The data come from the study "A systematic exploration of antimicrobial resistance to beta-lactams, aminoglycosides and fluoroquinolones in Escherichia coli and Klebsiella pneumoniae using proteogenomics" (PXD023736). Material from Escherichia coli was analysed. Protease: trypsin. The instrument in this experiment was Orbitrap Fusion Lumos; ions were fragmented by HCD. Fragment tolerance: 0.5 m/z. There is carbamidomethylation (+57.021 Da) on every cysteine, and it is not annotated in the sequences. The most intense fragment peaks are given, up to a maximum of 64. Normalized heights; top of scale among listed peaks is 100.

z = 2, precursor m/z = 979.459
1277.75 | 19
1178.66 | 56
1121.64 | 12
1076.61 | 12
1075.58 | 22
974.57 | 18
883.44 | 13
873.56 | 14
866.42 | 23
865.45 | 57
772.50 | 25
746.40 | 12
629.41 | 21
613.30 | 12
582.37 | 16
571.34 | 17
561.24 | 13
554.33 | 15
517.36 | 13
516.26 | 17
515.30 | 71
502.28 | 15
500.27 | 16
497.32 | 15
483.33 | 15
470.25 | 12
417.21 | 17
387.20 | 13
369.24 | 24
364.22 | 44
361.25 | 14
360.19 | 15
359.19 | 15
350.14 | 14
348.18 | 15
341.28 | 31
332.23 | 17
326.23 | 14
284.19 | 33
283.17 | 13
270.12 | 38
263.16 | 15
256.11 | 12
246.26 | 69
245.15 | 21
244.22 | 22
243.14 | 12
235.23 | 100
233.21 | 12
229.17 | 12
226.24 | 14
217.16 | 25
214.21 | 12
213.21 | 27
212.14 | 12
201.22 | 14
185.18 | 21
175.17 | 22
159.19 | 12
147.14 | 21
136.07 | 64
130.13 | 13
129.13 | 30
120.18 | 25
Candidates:
* HPFDGITDPWYNPGDVK (secure)
Molecular formula: C91H124N22O27; Calculated monoisotopic mass: 1956.9006 Da; Backbone bonds with an ion: 8 of 16; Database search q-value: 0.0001; Taxon: Escherichia coli; Neutral mass: 1956.903 Da
Fragment matches: 235.23: b(2), 515.30: y(5), 246.26: y(2), 136.07: immonium Y, 865.45: b(8)-H2O, 364.22: b(3)-H2O, 129.13: y(1)-H2O, 217.16: b(2)-H2O, 120.18: immonium F, 866.42: b(8)-H2O isotope, 1075.58: y(9), 629.41: y(6), 147.14: y(1), 516.26: y(5) isotope, 497.32: b(4) or y(5)-H2O, 554.33: b(5), 361.25: y(3), 883.44: b(8), 229.17: y(2)-NH3, 159.19: immonium W, 1076.61: y(9) isotope